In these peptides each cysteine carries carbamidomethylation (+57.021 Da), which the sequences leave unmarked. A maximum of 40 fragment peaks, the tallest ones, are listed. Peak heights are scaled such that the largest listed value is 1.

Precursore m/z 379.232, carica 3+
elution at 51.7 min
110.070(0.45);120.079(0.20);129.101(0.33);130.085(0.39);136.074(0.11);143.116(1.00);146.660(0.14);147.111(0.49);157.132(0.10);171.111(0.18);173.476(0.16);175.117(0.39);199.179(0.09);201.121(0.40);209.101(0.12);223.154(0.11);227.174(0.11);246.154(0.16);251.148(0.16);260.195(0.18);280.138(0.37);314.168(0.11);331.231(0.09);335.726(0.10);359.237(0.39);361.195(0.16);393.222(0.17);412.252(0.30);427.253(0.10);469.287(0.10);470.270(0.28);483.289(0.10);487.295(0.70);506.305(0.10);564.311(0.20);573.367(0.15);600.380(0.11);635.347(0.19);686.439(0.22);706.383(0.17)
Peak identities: {"y1": 147.11, "y2": 260.20, "y3": 331.23, "y6": 686.44, "y7²⁺": 412.25, "y9²⁺": 483.29, "b2": 171.11, "y1-H2O": 129.10, "y1-NH3": 130.09, "a2": 143.12, "internal-AAH": 280.14, "internal-LEA": 314.17, "internal-AAHL": 393.22, "internal-LLEA": 427.25, "Imm-H": 110.07}
Call: AVAAHLLEAIK [99%]
Modifications: none | Matched intensity: 48% | Bond coverage: 6 of 10 | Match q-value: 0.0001 | Observed mass: 1134.674 Da

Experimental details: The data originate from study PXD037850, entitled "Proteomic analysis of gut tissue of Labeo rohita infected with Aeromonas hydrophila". The sample is from Labeo rohita. Sample conditions: material: intestine tissue; treatment: vehicle (PBS injection); time: 48 hours post infection. Protein cleavage by trypsin. Acquired on Orbitrap Fusion with HCD.